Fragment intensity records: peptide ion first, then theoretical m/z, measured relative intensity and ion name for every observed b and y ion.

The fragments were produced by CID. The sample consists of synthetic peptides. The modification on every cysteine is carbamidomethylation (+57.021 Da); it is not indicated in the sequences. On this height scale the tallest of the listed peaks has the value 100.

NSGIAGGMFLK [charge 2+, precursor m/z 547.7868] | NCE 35
(202.082 15) b2
(259.104 22) b3
(260.197 9) y2
(298.167 1) y5²⁺
(362.197 1) y7²⁺
(372.188 37) b4
(407.265 5) y3
(443.225 20) b5
(447.249 2) y9²⁺
(490.765 4) y10²⁺
(500.246 4) b6
(557.268 1) b7
(595.327 7) y5
(652.349 42) y6
(688.308 2) b8
(723.386 100) y7
(835.377 2) b9
(836.470 13) y8
(893.491 20) y9
(948.461 8) b10
(980.523 1) y10

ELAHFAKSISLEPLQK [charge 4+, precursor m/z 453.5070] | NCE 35
(138.089 1) y2²⁺
(147.113 1) y1
(226.119 1) b4²⁺
(243.134 73) b2
(243.158 73) y4²⁺
(275.171 2) y2
(295.492 1) b8³⁺
(299.653 1) b5²⁺
(307.679 2) y5²⁺
(314.171 1) b3
(333.187 1) b9³⁺
(335.171 1) b6²⁺
(362.198 1) b10³⁺
(364.221 4) y6²⁺
(381.564 1) y10³⁺
(388.255 20) y3
(399.219 1) b7²⁺
(399.892 1) b11³⁺
(405.243 1) y11³⁺
(407.737 1) y7²⁺
(442.735 8) b8²⁺
(442.907 8) b12³⁺
(454.266 1) y12³⁺
(464.279 1) y8²⁺
(475.258 1) b13³⁺
(485.308 100) y4
(499.952 1) y13³⁺
(512.952 1) b14³⁺
(523.631 4) y14³⁺
(561.326 1) y15³⁺
(571.843 1) y10²⁺
(598.298 1) b5
(599.335 1) b11²⁺
(607.361 1) y11²⁺
(614.351 7) y5
(663.856 4) b12²⁺
(669.336 1) b6
(727.435 1) y6
(768.925 1) b14²⁺
(784.943 1) y14²⁺
(797.430 1) b7
(884.462 1) b8
(1014.583 1) y9

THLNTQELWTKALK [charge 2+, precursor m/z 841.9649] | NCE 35
(239.114 12) b2
(260.197 3) y2
(331.234 19) y3
(352.198 43) b3
(412.698 1) b7²⁺
(430.274 1) y7²⁺
(459.329 13) y4
(466.241 14) b4
(469.241 3) b8²⁺
(560.377 26) y5
(562.280 3) b9²⁺
(567.289 6) b5
(609.348 4) y10²⁺
(676.852 2) b11²⁺
(695.347 23) b6
(712.370 69) b12²⁺
(722.912 92) y12²⁺
(746.456 45) y6
(768.912 100) b13²⁺
(791.441 46) y13²⁺
(824.390 97) b7
(859.540 28) y7
(937.474 45) b8
(988.583 33) y8
(1116.641 31) y9
(1123.553 51) b9
(1217.689 39) y10
(1224.601 31) b10
(1331.732 74) y11
(1352.696 19) b11
(1423.733 10) b12
(1444.816 82) y12
(1536.817 7) b13

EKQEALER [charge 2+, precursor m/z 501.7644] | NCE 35
(175.119 17) y1
(258.127 17) b4²⁺
(258.145 17) b2
(304.162 26) y2
(350.187 2) b6²⁺
(373.196 14) y6²⁺
(386.203 23) b3
(417.246 18) y3
(437.243 39) y7²⁺
(488.283 78) y4
(515.246 2) b4
(586.283 8) b5
(617.325 54) y5
(699.367 2) b6
(745.384 100) y6
(828.410 13) b7
(873.479 3) y7

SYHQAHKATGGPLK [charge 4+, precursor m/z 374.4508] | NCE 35
(147.113 4) y1
(179.128 5) y3²⁺
(194.584 1) b3²⁺
(207.639 4) y4²⁺
(236.150 1) y5²⁺
(242.110 1) b6³⁺
(251.103 6) b2
(257.829 1) y8³⁺
(258.614 1) b4²⁺
(260.197 2) y2
(286.674 1) y6²⁺
(294.132 2) b5²⁺
(303.515 1) y9³⁺
(308.488 1) b8³⁺
(322.192 1) y7²⁺
(327.194 3) y10³⁺
(342.170 2) b9³⁺
(357.250 79) y3
(361.177 13) b10³⁺
(362.662 5) b6²⁺
(369.880 1) y11³⁺
(380.184 1) b11³⁺
(386.240 2) y8²⁺
(388.162 2) b3
(412.535 13) b12³⁺
(414.271 3) y4
(415.567 100) y12³⁺
(426.709 3) b7²⁺
(450.230 4) b13³⁺
(454.769 5) y9²⁺
(462.228 1) b8²⁺
(469.921 21) y13³⁺
(471.293 4) y5
(490.288 1) y10²⁺
(512.752 1) b9²⁺
(516.220 1) b4
(541.262 2) b10²⁺
(554.317 2) y11²⁺
(569.773 19) b11²⁺
(572.340 1) y6
(587.257 1) b5
(618.299 1) b12²⁺
(622.847 1) y12²⁺
(643.377 2) y7
(674.841 1) b13²⁺
(724.316 1) b6
(771.472 1) y8
(908.531 1) y9

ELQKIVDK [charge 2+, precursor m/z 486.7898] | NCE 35
(147.113 40) y1
(243.134 13) b2
(250.147 4) b4²⁺
(262.140 65) y2
(301.697 3) y5²⁺
(356.224 4) b6²⁺
(361.208 57) y3
(365.727 14) y6²⁺
(371.193 11) b3
(413.737 16) b7²⁺
(422.269 54) y7²⁺
(474.292 61) y4
(499.287 11) b4
(602.387 54) y5
(612.372 15) b5
(711.440 28) b6
(730.446 57) y6
(826.467 100) b7
(843.530 3) y7

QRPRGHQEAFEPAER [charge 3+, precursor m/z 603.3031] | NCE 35
(175.119 8) y1
(191.614 1) b3²⁺
(269.664 7) b4²⁺
(285.167 6) b2
(298.175 5) b5²⁺
(301.151 1) y5²⁺
(304.162 1) y2
(366.704 8) b6²⁺
(375.199 3) y3
(382.220 2) b3
(410.203 1) y7²⁺
(430.734 7) b7²⁺
(472.251 100) y4
(474.725 5) y8²⁺
(495.255 30) b8²⁺
(530.773 15) b9²⁺
(538.321 6) b4
(538.754 5) y9²⁺
(604.308 1) b10²⁺
(607.283 1) y10²⁺
(635.794 5) y11²⁺
(668.829 74) b11²⁺
(713.845 4) y12²⁺
(717.355 10) b12²⁺
(732.401 6) b6
(748.362 23) y6
(752.874 27) b13²⁺
(762.371 36) y13²⁺
(817.395 87) b14²⁺
(819.400 32) y7
(840.422 5) y14²⁺
(860.460 2) b7
(948.442 14) y8
(989.502 1) b8
(1060.540 6) b9
(1076.501 4) y9
(1213.560 1) y10
(1270.581 1) y11
(1426.682 1) y12
(1523.735 1) y13

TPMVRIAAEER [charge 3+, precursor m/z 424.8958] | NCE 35
(175.119 2) y1
(199.108 6) b2
(217.106 1) y3²⁺
(252.624 1) y4²⁺
(288.143 1) y5²⁺
(293.163 2) b5²⁺
(304.162 9) y2
(330.148 1) b3
(344.685 1) y6²⁺
(349.705 2) b6²⁺
(385.223 6) b7²⁺
(420.742 1) b8²⁺
(422.735 1) y7²⁺
(429.217 1) b4
(433.204 2) y3
(472.270 22) y8²⁺
(485.263 7) b9²⁺
(504.241 6) y4
(537.790 100) y9²⁺
(549.784 3) b10²⁺
(575.278 2) y5
(585.318 2) b5
(586.316 24) y10²⁺
(688.362 1) y6
(698.402 1) b6
(769.439 1) b7
(840.476 1) b8
(969.519 1) b9

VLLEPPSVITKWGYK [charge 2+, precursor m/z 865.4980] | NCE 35
(310.176 1) y2
(326.244 3) b3
(367.198 2) y3
(448.255 1) y7²⁺
(455.286 6) b4
(497.790 1) y8²⁺
(541.306 1) y9²⁺
(552.339 1) b5
(553.277 3) y4
(589.363 1) b11²⁺
(589.832 5) y10²⁺
(638.358 100) y11²⁺
(649.392 1) b6
(681.372 2) y5
(682.403 1) b12²⁺
(702.880 7) y12²⁺
(736.424 3) b7
(759.422 17) y13²⁺
(782.420 4) y6
(792.445 2) b14²⁺
(815.964 3) y14²⁺
(835.492 4) b8
(895.504 5) y7
(948.576 2) b9
(994.572 2) y8
(1049.624 1) b10
(1081.604 2) y9
(1177.719 1) b11
(1178.657 9) y10
(1275.710 75) y11
(1363.798 2) b12
(1404.752 5) y12
(1420.820 1) b13
(1517.836 2) y13
(1583.883 1) b14
(1630.920 1) y14

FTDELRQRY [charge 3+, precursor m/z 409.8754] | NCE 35
(182.081 1) y1
(249.123 11) b2
(311.675 1) y4²⁺
(338.182 1) y2
(364.150 2) b3
(368.217 22) y5²⁺
(381.693 1) b6²⁺
(432.738 7) y6²⁺
(466.241 1) y3
(490.251 100) y7²⁺
(493.193 2) b4
(523.773 1) b8²⁺
(540.775 58) y8²⁺
(606.277 1) b5
(890.437 1) b7

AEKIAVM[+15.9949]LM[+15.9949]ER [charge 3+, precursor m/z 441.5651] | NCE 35
(165.095 1) b3²⁺
(175.119 4) y1
(201.087 19) b2
(226.102 2) y3²⁺
(257.155 1) b5²⁺
(282.644 9) y4²⁺
(304.162 13) y2
(306.689 7) b6²⁺
(329.182 2) b3
(356.162 46) y5²⁺
(380.207 41) b7²⁺
(405.696 19) y6²⁺
(436.749 1) b8²⁺
(442.266 1) b4
(451.197 25) y3
(497.757 6) y8²⁺
(510.267 4) b9²⁺
(513.303 13) b5
(561.804 100) y9²⁺
(564.281 70) y4
(574.788 2) b10²⁺
(612.372 25) b6
(626.325 29) y10²⁺
(711.316 19) y5
(759.407 9) b7
(810.385 1) y6
(872.491 1) b8
(881.422 1) y7
(994.506 1) y8
(1019.526 1) b9

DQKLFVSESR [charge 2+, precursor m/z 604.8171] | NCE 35
(175.119 1) y1
(244.093 11) b2
(262.151 19) y2
(289.151 1) y5²⁺
(366.208 1) b6²⁺
(372.188 9) b3
(391.194 5) y3
(419.227 1) y7²⁺
(478.226 32) y4
(483.274 48) y8²⁺
(485.272 36) b4
(547.304 77) y9²⁺
(577.294 31) y5
(632.340 10) b5
(724.362 100) y6
(731.409 11) b6
(818.441 2) b7
(837.446 80) y7
(947.483 8) b8
(965.541 17) y8
(1034.515 1) b9
(1093.600 1) y9

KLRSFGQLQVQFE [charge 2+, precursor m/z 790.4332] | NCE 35
(242.186 3) b2
(295.129 16) y2
(345.208 1) b6²⁺
(398.287 8) b3
(409.238 3) b7²⁺
(423.187 12) y3
(465.780 6) b8²⁺
(485.319 5) b4
(522.256 12) y4
(529.809 24) b9²⁺
(579.343 35) b10²⁺
(632.388 21) b5
(643.372 86) b11²⁺
(650.314 10) y5
(689.409 12) b6
(716.907 88) b12²⁺
(726.386 20) y12²⁺
(763.398 8) y6
(817.468 38) b7
(891.457 2) y7
(930.552 54) b8
(948.479 5) y8
(1058.611 77) b9
(1095.547 3) y9
(1157.679 100) b10
(1182.579 4) y10
(1285.738 19) b11
(1338.680 8) y11
(1432.806 1) b12
(1451.764 7) y12

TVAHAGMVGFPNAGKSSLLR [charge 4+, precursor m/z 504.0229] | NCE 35
(175.119 1) y1
(201.123 9) b2
(201.147 9) y3²⁺
(205.113 1) b4²⁺
(235.154 1) y6³⁺
(254.161 1) y7³⁺
(269.143 1) b6²⁺
(272.160 1) b3
(277.840 1) y8³⁺
(288.179 1) y5²⁺
(288.203 1) y2
(315.854 1) y9³⁺
(334.663 5) b7²⁺
(348.205 15) y10³⁺
(380.737 1) y7²⁺
(384.197 15) b8²⁺
(397.228 6) y11³⁺
(401.287 1) y3
(409.219 2) b4
(412.708 3) b9²⁺
(416.235 3) y12³⁺
(416.256 3) y8²⁺
(449.258 8) y13³⁺
(473.277 4) y9²⁺
(480.247 1) b15³⁺
(480.257 1) b5
(486.242 17) b10²⁺
(488.319 2) y4
(492.938 4) y14³⁺
(509.258 1) b16³⁺
(511.945 2) y15³⁺
(521.804 68) y10²⁺
(534.768 1) b11²⁺
(535.624 1) y16³⁺
(537.278 2) b6
(538.268 1) b17³⁺
(575.351 1) y5
(581.310 1) y17³⁺
(595.338 9) y11²⁺
(613.658 2) b19³⁺
(623.849 100) y12²⁺
(627.308 1) b13²⁺
(638.012 5) y19³⁺
(655.819 1) b14²⁺
(668.318 16) b7
(673.383 14) y13²⁺
(703.446 1) y6
(760.468 1) y7
(763.383 1) b16²⁺
(767.387 5) b8
(767.414 5) y15²⁺
(802.932 1) y16²⁺
(824.408 6) b9
(831.505 1) y8
(971.477 2) b10
(1042.600 1) y10
(1189.669 1) y11